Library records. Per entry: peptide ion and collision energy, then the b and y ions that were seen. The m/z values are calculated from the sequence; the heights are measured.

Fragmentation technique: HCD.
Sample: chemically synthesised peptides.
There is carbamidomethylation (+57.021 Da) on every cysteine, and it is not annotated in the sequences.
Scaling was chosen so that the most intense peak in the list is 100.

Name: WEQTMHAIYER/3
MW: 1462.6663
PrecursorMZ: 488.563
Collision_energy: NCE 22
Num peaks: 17
175.119 4 y1
304.162 2 y2
316.129 28 b2
394.706 11 y6++
407.171 7 b6++
442.690 7 b7++
444.188 3 b3
460.226 5 y7++
467.225 29 y3
510.750 24 y8++
574.779 89 y9++
580.309 14 y4
639.301 100 y10++
651.346 20 y5
788.405 7 y6
919.445 3 y7
1020.493 2 y8

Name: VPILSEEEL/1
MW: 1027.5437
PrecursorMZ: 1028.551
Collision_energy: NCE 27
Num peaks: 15
132.102 2 y1
197.128 29 b2
261.145 3 y2
310.213 54 b3
390.187 7 y3
423.297 77 b4
510.329 34 b5
519.230 2 y4
606.262 8 y5
639.371 50 b6
719.346 29 y6
768.414 92 b7
832.430 3 y7
897.456 100 b8
929.483 40 y8

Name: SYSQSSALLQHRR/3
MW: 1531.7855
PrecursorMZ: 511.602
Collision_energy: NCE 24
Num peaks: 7
251.103 11 b2
338.135 2 b3
490.791 3 y8++
534.307 15 y9++
598.336 11 y10++
641.852 100 y11++
723.384 2 y12++

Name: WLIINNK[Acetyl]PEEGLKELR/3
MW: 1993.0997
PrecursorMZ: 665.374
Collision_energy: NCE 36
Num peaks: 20
175.119 7 y1
273.174 3 y4++
288.203 9 y2
300.171 29 b2
413.255 6 b3
417.246 6 y3
535.796 13 y9++
545.341 6 y4
620.848 9 y10++
677.870 1 y11++
715.446 14 y6
734.891 7 y12++
754.425 1 b6
791.433 5 y13++
844.489 12 y7
973.531 6 y8
1070.584 100 y9
1240.690 6 y10
1354.733 4 y11
1468.775 4 y12

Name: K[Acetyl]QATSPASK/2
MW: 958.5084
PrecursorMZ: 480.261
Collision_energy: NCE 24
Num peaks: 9
147.113 7 y1
234.145 7 y2
299.171 49 b2
370.208 12 b3
402.235 20 y4
471.256 23 b4
590.314 20 y6
661.352 100 y7
789.410 13 y8

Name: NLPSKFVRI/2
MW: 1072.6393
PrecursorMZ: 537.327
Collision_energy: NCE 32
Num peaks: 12
228.134 13 b2
288.203 2 y2
325.187 2 b3
331.721 3 y5++
375.237 5 y6++
387.271 3 y3
423.763 100 y7++
480.305 7 y8++
534.340 14 y4
662.435 10 y5
749.467 18 y6
846.520 96 y7

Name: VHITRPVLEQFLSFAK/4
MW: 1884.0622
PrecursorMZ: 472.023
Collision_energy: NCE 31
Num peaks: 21
147.113 19 y1
218.150 34 y2
237.135 61 b2
283.171 2 y5++
350.219 16 b3
352.714 3 b6++
365.218 18 y3
402.248 18 b7++
451.266 2 b4
452.250 100 y4
458.790 29 b8++
523.311 41 b9++
565.334 40 y5
587.341 66 b10++
607.367 5 b5
660.875 8 b11++
712.403 17 y6
803.489 7 b7
916.573 6 b8
1045.615 21 b9
1173.674 12 b10

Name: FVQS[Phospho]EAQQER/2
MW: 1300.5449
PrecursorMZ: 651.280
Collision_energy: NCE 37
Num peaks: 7
175.119 99 y1
247.144 31 b2
304.162 26 y2
432.220 72 y3
560.279 79 y4
631.316 100 y5
760.358 70 y6

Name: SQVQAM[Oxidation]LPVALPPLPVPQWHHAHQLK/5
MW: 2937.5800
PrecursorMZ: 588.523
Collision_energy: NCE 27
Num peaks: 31
147.113 1 y1
216.098 8 b2
260.197 2 y2
315.166 2 b3
388.255 2 y3
427.892 7 y10+++
443.225 3 b4
493.265 11 y12+++
514.262 9 b5
525.314 2 y4
528.778 2 y8++
563.311 1 y14+++
592.807 1 y9++
595.662 33 y15+++
641.334 100 y10++
661.297 16 b6
690.868 4 y11++
722.409 2 y19+++
733.410 4 y6
739.394 89 y12++
774.381 13 b7
795.936 3 y13++
844.463 8 y14++
870.469 3 y7
892.989 30 y15++
970.503 1 b9
985.050 3 y17++
1041.540 13 b10
1056.549 2 y8
1154.624 8 b11
1281.660 4 y10

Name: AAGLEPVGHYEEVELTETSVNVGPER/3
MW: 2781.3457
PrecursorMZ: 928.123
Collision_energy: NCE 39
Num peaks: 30
143.081 24 b2
175.119 60 y1
200.103 64 b3
313.187 19 b4
401.214 33 y3
442.230 22 b5
458.236 100 y4
539.282 2 b6
557.304 36 y5
627.293 7 b12++
671.347 70 y6
676.828 2 b13++
695.372 2 b8
741.349 3 b14++
765.394 2 y14++
770.416 41 y7
832.431 17 b9
857.448 66 y8
958.495 87 y9
995.495 11 b10
1087.538 43 y10
1124.537 14 b11
1188.585 46 y11
1253.580 26 b12
1301.670 13 y12
1352.648 14 b13
1430.712 10 y13
1481.691 12 b14
1594.775 2 b15
1658.823 2 y15

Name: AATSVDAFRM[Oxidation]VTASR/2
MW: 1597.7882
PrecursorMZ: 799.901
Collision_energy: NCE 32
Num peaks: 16
143.081 5 b2
175.119 33 y1
244.129 5 b3
262.151 6 y2
331.161 10 b4
333.188 4 y3
430.230 3 b5
434.236 10 y4
527.777 100 y9++
533.304 4 y5
545.257 3 b6
585.290 4 y10++
680.340 8 y6
919.463 5 b9
1165.567 5 b11
1266.615 5 b12

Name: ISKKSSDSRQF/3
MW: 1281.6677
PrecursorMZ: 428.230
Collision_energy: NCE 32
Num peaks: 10
166.086 5 y1
450.246 2 y3
477.736 39 y8++
537.278 57 y4
541.783 16 y9++
585.299 69 y10++
652.305 16 y5
739.337 28 y6
826.369 100 y7
954.464 61 y8